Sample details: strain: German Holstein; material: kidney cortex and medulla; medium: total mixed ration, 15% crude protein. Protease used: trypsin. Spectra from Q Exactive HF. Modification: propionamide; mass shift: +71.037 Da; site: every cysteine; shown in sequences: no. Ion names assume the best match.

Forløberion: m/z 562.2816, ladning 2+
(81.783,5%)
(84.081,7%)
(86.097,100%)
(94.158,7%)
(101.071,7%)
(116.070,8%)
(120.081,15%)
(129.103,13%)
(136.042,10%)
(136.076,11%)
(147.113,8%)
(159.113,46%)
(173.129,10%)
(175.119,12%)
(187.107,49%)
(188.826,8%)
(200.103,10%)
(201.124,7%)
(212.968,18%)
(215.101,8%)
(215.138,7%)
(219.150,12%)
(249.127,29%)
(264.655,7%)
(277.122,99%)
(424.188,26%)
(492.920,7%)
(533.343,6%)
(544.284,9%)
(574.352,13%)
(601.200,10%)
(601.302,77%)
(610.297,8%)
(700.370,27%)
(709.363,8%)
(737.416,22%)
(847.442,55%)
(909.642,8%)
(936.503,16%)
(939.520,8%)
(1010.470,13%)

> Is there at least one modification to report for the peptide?
Yep: dioxidation on M2.

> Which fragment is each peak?
| m/z | ion |
|---|---|
| 175.12 | y1 |
| 544.28 | y5 |
| 601.30 | y6 |
| 700.37 | y7 |
| 847.44 | y8 |
| 1010.47 | y9 |
| 277.12 | b2 |
| 424.19 | b3 |
| 249.13 | a2 |
| 86.10 | Imm-L/I |
| 120.08 | Imm-F |

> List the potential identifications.
IM(+31.99)FVGGPNTR
Assignment confidence: strong

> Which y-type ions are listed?
y1, y5, y6, y7, y8 and y9.